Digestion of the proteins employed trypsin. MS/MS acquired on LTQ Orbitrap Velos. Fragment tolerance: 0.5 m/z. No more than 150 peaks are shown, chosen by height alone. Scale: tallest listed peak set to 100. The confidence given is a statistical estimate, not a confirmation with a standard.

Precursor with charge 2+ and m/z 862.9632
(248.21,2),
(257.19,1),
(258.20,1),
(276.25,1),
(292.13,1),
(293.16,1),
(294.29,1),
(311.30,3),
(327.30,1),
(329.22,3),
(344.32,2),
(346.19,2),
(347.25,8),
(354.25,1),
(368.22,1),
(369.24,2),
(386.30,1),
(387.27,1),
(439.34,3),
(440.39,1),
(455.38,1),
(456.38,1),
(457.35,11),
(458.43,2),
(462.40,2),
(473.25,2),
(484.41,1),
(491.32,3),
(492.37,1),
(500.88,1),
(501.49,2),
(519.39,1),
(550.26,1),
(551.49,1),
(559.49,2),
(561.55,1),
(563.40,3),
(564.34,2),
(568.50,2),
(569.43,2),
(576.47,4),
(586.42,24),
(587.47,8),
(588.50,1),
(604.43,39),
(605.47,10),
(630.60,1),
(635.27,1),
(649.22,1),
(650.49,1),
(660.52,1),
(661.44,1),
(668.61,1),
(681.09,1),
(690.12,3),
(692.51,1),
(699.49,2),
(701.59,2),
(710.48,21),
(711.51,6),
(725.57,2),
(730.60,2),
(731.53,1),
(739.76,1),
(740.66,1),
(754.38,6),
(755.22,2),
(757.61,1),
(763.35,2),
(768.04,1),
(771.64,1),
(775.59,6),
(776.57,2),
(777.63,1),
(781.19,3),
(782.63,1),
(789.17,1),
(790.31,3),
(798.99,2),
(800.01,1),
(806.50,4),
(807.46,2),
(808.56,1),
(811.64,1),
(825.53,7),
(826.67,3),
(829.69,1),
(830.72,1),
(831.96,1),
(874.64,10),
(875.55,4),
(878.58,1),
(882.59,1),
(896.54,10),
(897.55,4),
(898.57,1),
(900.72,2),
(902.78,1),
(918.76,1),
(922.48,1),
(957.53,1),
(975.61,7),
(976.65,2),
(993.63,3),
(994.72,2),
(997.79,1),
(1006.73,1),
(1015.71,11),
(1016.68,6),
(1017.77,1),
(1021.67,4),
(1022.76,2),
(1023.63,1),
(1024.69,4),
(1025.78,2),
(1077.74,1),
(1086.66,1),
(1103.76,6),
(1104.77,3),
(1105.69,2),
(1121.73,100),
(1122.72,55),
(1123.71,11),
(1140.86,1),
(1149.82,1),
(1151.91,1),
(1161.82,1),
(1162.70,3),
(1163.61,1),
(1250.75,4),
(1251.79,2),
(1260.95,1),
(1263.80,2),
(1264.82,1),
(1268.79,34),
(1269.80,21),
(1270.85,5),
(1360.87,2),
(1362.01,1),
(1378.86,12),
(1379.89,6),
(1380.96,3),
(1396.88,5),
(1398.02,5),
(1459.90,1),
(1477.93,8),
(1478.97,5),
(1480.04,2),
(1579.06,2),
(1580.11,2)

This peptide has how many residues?
15 residues.

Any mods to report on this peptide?
No, there is none to report.

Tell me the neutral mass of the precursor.
1723.912 Da, where the mass equals 2 times (m/z − 1.00728).

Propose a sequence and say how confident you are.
{"LSQKFPKADFTDVTK": "99%"}

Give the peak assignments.
1121.73 (y10) | 1122.72 (y10 isotope) | 604.43 (b5) | 1268.79 (y11) | 586.42 (b5-H2O) | 710.48 (y6) | 1269.80 (y11 isotope) | 1378.86 (b12) | 457.35 (b4) | 1015.71 (b9) | 605.47 (b5 isotope) | 896.54 (y8) | 1477.93 (b13) | 347.25 (y3) | 825.53 (y7) | 1016.68 (b9 isotope) | 1103.76 (y10-H2O) | 711.51 (y6 isotope) | 1478.97 (b13 isotope) | 1396.88 (y12) | 1398.02 (y12 isotope) | 1024.69 (y9) | 1250.75 (y11-H2O) | 806.50 (y14 2+) | 897.55 (y8 isotope) | 576.47 (a5) | 311.30 (b3-H2O) | 563.40 (y5) | 329.22 (b3) | 826.67 (y7 isotope) | 439.34 (b4-H2O) | 1162.70 (b10) | 458.43 (b4 isotope) | 1025.78 (y9 isotope) | 1163.61 (b10 isotope)

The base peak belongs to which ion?
The signal at m/z 1121.73 is annotated y10: the last 10 residues (PKADFTDVTK), charge 1+.

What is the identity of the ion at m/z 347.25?
Assignment for m/z 347.25: y3, i.e. the last 3 residues (VTK), charge 1+.

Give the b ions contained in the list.
b3, b4, b5, b9, b10, b12 and b13.

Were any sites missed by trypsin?
n = 2; after K4 and K7.